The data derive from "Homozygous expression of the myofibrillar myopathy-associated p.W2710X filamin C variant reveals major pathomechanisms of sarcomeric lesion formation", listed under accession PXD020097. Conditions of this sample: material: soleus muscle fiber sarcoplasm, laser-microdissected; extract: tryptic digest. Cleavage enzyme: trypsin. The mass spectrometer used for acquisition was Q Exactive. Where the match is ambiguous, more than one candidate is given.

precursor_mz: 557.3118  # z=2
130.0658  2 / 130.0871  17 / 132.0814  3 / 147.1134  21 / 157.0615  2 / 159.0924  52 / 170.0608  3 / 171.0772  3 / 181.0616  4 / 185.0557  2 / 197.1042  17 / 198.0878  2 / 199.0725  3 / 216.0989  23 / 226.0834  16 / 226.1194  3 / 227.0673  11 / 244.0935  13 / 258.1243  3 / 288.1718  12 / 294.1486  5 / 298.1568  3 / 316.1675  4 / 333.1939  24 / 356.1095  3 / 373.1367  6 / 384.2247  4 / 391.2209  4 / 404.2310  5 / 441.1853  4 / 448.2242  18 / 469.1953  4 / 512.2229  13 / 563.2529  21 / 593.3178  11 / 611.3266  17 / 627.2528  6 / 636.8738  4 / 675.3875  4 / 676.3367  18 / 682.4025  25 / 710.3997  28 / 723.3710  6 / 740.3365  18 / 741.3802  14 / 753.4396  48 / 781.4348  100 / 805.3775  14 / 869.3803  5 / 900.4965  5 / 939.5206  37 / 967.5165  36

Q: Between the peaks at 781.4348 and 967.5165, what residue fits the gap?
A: For a gap of 186.0817, the match is tryptophan (W), with residue mass 186.0793.

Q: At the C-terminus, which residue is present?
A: It is lysine (K).

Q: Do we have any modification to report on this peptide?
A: No, none.

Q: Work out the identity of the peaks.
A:
| m/z | ion |
|---|---|
| 781.4348 | b8 |
| 159.0924 | immonium W |
| 753.4396 | a8 |
| 939.5206 | a9 |
| 967.5165 | b9 |
| 710.3997 | b7 |
| 682.4025 | a7 |
| 333.1939 | y2 |
| 147.1134 | y1 |
| 130.0871 | y1-NH3 |
| 197.1042 | b2-NH3 |
| 611.3266 | b6 |
| 593.3178 | b6-H2O |
| 900.4965 | y8 |
| 404.2310 | y3 |
| 675.3875 | y6 |
| 391.2209 | b8^2 |
| 316.1675 | y2-NH3 |
| 226.1194 | PQ internal |
| 258.1243 | AW internal |

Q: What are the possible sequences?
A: GRPQATVAWK [almost certain, 99%]
Likely also present: NEELDAM[Oxidation]M[Oxidation]K (2+, m/z 556.73): b2 244.0935, y2 294.1486, b3 373.1367, y3 441.1853, y4 512.2229, y5 627.2528, y6 740.3365, y7 869.3803